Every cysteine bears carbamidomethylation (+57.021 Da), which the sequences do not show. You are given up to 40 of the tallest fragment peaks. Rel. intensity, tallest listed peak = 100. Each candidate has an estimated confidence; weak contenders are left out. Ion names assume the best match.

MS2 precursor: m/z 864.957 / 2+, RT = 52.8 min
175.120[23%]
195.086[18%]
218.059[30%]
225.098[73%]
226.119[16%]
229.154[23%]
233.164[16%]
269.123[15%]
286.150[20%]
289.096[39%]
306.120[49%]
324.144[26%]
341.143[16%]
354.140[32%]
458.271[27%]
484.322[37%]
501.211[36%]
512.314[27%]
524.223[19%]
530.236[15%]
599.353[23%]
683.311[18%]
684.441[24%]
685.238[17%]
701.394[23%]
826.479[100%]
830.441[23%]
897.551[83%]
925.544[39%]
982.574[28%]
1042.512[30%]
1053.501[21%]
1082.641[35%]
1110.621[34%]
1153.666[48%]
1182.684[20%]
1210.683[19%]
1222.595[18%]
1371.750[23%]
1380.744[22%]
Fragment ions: 286.150 (b(2) +RE), 512.314 (b(4) +II), 599.353 (b(5) +S), 826.479 (b(7) +LN), 925.544 (b(8) +V), 982.574 (b(9) +G), 1110.621 (b(10) +Q), 269.123 (b(2)-17), 484.322 (a(4)), 897.551 (a(8)), 289.096 (internal AGC)
Proposed sequence: REIISLNVGQAGCQIA - 85% or none of these - 15%
Chemical formula: C72H125N23O24S; Matched intensity: 37%; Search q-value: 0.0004; Source protein: Tubulin alpha chain (MMYC01_202295, A0A175W8P0); Measured neutral mass: 1727.899 Da; Specificity: one end was not made by the enzyme; Order not fixed by the main ion series: R1-E2, L6-N7, A11-A16

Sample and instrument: Material from Madurella mycetomatis was analysed. Sample details: strain: MM55; material: mycelia; treatment: iron limitation; time: 7 days; medium: iron-deplete yeast nitrogen base with glucose and glutamine, pH 6.5; extract: SDS lysate, FASP tryptic digest. Digestion enzyme: trypsin. Mass spectrometer: Q Exactive. Fragmentation method: HCD.